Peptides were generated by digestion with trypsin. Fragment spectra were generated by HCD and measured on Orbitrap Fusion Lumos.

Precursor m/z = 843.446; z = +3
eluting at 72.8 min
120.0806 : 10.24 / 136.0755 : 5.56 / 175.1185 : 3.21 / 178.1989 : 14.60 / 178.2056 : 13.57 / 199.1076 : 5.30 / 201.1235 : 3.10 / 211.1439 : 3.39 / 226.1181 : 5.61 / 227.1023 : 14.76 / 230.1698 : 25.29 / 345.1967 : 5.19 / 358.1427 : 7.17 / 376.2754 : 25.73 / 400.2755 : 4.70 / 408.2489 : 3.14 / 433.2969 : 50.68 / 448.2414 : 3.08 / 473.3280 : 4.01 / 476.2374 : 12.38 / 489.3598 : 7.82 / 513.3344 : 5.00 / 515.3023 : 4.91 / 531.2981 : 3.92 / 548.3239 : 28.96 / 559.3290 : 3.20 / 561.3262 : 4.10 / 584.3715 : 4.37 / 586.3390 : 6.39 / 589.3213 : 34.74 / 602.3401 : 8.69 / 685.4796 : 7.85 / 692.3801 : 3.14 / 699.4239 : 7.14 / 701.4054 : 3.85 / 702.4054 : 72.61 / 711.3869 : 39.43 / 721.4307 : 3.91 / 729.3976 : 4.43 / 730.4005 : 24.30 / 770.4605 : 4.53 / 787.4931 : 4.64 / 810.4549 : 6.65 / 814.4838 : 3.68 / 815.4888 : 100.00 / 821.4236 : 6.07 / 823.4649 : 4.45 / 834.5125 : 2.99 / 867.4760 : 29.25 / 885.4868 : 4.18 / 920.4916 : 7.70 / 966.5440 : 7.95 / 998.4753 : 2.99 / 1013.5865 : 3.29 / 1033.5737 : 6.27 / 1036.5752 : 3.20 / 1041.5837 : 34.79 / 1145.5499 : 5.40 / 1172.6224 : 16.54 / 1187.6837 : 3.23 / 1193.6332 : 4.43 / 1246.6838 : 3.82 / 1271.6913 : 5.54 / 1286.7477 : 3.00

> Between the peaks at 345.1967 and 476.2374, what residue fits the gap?
The gap comes to 131.0407. The residue that fits is methionine (M), residue mass 131.0405.

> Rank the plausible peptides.
(tmt)-DMIILPEMVGSM(ox)VGVYN(deam)GK(tmt)
Match confidence: confident
Other contenders: none

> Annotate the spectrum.
136.0755 [immonium Y], 199.1076 [int(PE-28)], 211.1439 [int(LP)], 227.1023 [int(PE)], 230.1698 [whole tag], 345.1967 [b1], 358.1427 [int(PEM)], 376.2754 [y1], 433.2969 [y2], 448.2414 [a2], 476.2374 [b2], 531.2981 [y3-17], 548.3239 [y3], 561.3262 [a3], 589.3213 [b3], 702.4054 [b4], 711.3869 [y4], 787.4931 [a5], 810.4549 [y5], 815.4888 [b5], 867.4760 [y6], 966.5440 [y7], 1013.5865 [a7], 1041.5837 [b7], 1172.6224 [b8], 1193.6332 [y10-64], 1271.6913 [b9]

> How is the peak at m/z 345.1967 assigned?
The peak at m/z 345.1967 is b1: the first residue (D), charge 1+.

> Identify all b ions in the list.
b1, b2, b3, b4, b5, b7, b8 and b9.